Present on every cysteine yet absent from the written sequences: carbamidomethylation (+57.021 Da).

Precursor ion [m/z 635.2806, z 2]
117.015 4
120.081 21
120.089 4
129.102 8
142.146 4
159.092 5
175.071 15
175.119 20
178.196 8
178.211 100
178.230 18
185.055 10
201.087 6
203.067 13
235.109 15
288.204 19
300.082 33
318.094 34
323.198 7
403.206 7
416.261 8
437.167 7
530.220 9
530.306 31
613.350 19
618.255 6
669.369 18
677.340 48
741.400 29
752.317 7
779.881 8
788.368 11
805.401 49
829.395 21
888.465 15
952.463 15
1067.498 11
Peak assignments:
y1 +R	175.12
y2 +L	288.20
y3 +Q	416.26
y4 +N	530.31
y5 +M[Oxidation]	677.34
y6 +Q	805.40
y6^2	403.21
y7 +F	952.46
y8 +D	1067.50
b2 +DS	203.07
b3 +D	318.09
y6-64	741.40
y6-17	788.37
y7-64	888.47
b2-18	185.06
b3-18	300.08
a2	175.07
imm F	120.08
Interpretation: DSDFQM[Oxidation]NQLR, probability 99%
Monoisotopic mass: 1268.5456 Da
Share of listed intensity explained: 59%
Bonds covered: 8 of 9
Measured neutral mass: 1268.547 Da
Order not fixed by the main ion series: D1-S2

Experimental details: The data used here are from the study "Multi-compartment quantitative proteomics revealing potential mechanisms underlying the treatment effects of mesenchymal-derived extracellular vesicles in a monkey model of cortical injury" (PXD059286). Species sampled: Macaca mulatta. Sample details: material: depleted plasma; health: cortical injury of primary motor cortex; time: 14 days after injury (before second infusion). The digesting enzyme was trypsin. Fragmentation: HCD; instrument: Orbitrap Fusion Lumos.